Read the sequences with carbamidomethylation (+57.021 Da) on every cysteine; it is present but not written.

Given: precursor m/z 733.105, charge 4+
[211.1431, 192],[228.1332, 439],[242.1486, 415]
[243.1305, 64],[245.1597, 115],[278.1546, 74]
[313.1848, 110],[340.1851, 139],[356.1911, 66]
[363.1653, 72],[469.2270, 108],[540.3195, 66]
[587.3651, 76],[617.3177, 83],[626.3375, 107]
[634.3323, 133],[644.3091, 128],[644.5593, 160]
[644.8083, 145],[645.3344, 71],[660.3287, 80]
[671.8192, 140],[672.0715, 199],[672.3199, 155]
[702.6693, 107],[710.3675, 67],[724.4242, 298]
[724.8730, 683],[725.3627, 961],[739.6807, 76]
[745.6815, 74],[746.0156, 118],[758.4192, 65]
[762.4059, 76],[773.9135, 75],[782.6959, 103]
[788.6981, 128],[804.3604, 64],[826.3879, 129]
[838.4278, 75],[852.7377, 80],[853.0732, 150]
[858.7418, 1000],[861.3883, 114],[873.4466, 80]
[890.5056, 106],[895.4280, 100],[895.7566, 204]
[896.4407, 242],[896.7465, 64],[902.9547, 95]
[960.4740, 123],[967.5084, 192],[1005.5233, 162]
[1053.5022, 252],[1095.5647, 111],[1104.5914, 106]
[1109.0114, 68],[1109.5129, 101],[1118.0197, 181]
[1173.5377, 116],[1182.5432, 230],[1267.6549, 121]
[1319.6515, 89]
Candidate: [Carbamyl]-ALQPLEEGEDEEKVSHQAGDHWLIR
Match confidence: 99%
Formula: C126H193N37O44; Theoretical neutral mass: 2928.4002 Da; Neutral mass: 2928.391 Da; Residues the ladder does not order: A1-L2, G8-E9, K13-V14, S15-H16, A18-D20, W22-R25
What each peak is: y22+++ (858.7418); b2 (228.1332); y5+++ (242.1486); y5 (724.4242); y18++ (1053.5022); y20++ (1182.5432); int PL (211.1431); y8 (967.5084); y19++ (1118.0197); y22++++ iso1 (644.5593); y22++++ iso2 (644.8083); int PLE (340.1851); y21+++ (826.3879); y22++++ (644.3091); y20+++ (788.6981); y16++ (960.4740); y19+++ iso1 (746.0156); y20-H2O++ (1173.5377); y9 (1095.5647); int PLEE (469.2270); y18+++ (702.6693); y19-NH3++ (1109.5129); y15++ (902.9547); y11 (1319.6515); y11++ (660.3287); y4 (587.3651); y13++ (773.9135); y14++ (838.4278); y19+++ (745.6815); y19-H2O++ (1109.0114); b3 (356.1911)

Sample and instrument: The material is from Homo sapiens. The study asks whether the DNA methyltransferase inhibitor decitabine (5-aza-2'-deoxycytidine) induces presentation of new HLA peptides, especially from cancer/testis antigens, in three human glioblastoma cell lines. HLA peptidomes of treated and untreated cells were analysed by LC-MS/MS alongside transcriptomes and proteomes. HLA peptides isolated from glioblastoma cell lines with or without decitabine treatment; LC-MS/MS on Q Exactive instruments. Experimental condition: material: glioblastoma cell line cells. Fragmentation used: HCD.